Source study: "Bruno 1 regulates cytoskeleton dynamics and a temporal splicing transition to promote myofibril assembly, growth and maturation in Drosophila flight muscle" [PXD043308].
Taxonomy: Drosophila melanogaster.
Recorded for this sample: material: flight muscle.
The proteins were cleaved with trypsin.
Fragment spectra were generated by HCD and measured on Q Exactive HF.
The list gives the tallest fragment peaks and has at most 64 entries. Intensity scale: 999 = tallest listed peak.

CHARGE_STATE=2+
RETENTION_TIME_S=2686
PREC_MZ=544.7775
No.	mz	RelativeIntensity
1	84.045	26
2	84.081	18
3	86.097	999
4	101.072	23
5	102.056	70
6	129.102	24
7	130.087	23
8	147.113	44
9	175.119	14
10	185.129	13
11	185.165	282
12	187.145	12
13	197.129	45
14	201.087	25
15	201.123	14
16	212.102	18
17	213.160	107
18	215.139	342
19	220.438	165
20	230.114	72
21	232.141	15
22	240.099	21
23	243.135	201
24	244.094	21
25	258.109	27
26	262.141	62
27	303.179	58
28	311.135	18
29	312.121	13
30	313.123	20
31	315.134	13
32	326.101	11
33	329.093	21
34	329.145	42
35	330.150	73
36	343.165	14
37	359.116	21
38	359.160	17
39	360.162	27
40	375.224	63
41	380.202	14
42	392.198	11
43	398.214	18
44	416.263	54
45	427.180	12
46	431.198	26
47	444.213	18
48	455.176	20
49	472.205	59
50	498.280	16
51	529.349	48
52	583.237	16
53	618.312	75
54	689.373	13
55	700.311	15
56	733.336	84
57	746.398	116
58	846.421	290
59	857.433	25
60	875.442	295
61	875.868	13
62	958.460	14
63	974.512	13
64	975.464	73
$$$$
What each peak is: y1+ +K = 147.113, y2+ +D = 262.141, y3+ +L = 375.224, y5+ +NE = 618.312, y6+ +D = 733.336, y7+ +L = 846.421, y8+ +E = 975.464, b2+ +IE = 243.135, y1-H2O+ = 129.102, y1-NH3+ = 130.087, a2+ = 215.139, int NE = 244.094, int LDN = 343.165, int ELDN = 472.205, Imm-E-H2O = 84.045, Imm-K-NH3 = 84.081, Imm-L/I = 86.097, Imm-E = 102.056
Peptide matches:
1. IELDNELDK (99%)
Modifications: none | Theoretical neutral mass: 1087.5397 Da | Precursor error: +0.7 ppm | Share of listed intensity explained: 56% | Bond coverage: 7 of 8 | From protein: Paramyosin, short form (Prm, P35416) | Organism: Drosophila melanogaster | Precursor neutral mass: 1087.540 Da | Order not fixed by the main ion series: N5-E6
Probably mixed in: LVEGC[Carbamidomethyl]LIAGR, charge 2, m/z 544.30; its peaks: y1+ = 175.119, b2+ = 213.160, y2+ = 232.141, y3+ = 303.179, y4+ = 416.263, y5+ = 529.349, y6+ = 689.373, y7+ = 746.398, y8+ = 875.442, y9+ = 974.512